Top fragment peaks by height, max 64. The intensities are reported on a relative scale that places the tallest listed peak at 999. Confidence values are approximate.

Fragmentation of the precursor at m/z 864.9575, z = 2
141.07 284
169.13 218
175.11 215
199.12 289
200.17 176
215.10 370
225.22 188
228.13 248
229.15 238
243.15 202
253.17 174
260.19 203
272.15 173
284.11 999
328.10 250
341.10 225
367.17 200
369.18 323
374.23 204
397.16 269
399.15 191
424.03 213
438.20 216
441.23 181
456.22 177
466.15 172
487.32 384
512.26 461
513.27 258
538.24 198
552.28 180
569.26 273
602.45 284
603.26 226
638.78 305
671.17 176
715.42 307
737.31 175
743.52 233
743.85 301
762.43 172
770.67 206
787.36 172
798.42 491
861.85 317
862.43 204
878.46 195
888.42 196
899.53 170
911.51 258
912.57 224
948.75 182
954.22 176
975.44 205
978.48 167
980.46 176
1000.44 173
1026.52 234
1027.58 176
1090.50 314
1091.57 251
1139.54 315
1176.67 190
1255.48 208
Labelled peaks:
260.19,y2
374.23,y3
487.32,y4
715.42,y6
862.43,y7
975.44,y8
1090.50,y9
743.85,y13²⁺
243.15,b2
225.22,b2-H2O
215.10,a2
602.45,y5 or y10²⁺
1091.57,y9 M+1
Plausible peptides:
- IEPADLDIM(+15.99)LDLNLK - 99%
Chemical formula: C76H129N17O26S; Theoretical neutral mass: 1727.9015 Da; Intensity explained: 22%; Bond coverage: 8 of 14; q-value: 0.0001; Source protein: Short-chain dehydrogenase/reductase SDR (Tery_3927, Q10XR6); Position in protein: 97-111; Taxon: Trichodesmium erythraeum; Neutral mass: 1727.900 Da; Order not fixed by the main ion series: I1-E2, P3-L6, L10-D11, L14-K15

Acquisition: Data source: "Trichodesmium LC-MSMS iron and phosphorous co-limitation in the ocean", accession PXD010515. organism=Trichodesmium erythraeum IMS101. Sample details: strain: IMS101. enzyme=trypsin. The mass spectrometer used for acquisition was Orbitrap Fusion. The fragment scans are low resolution (about ±0.5 m/z).